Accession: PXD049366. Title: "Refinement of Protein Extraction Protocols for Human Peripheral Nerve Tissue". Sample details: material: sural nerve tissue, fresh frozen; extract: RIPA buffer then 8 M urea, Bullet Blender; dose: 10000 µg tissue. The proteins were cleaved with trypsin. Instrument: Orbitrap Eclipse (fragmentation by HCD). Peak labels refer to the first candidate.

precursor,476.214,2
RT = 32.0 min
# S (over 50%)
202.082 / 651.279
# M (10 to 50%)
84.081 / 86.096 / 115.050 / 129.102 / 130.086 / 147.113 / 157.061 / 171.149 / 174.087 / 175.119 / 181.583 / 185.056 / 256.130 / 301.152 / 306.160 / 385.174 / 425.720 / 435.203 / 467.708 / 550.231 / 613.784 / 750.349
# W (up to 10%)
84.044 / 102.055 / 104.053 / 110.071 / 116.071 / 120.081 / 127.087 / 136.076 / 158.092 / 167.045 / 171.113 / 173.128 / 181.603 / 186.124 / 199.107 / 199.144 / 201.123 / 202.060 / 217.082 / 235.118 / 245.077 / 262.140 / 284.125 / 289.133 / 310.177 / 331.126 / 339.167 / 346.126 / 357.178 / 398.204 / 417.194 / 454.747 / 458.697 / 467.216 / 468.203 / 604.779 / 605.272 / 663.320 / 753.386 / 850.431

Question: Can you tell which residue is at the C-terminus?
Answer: R (arginine).

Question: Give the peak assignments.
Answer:
m/z 175.119: y1 +R
m/z 306.160: y2 +M
m/z 435.203: y3 +E
m/z 550.231: y4 +D
m/z 651.279: y5 +T
m/z 750.349: y6 +V
m/z 202.082: b2 +SN
m/z 301.152: b3 +V
m/z 158.092: y1-NH3
m/z 289.133: y2-NH3
m/z 417.194: y3-H2O
m/z 185.056: b2-NH3
m/z 284.125: b3-NH3
m/z 385.174: b4-NH3
m/z 174.087: a2
m/z 173.128: internal VT-CO
m/z 201.123: internal VT
m/z 217.082: internal TD
m/z 245.077: internal DE
m/z 346.126: internal TDE
m/z 84.044: immonium E-H2O
m/z 102.055: immonium E
m/z 104.053: immonium M

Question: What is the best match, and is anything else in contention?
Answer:
#1 SNVTDEMR	high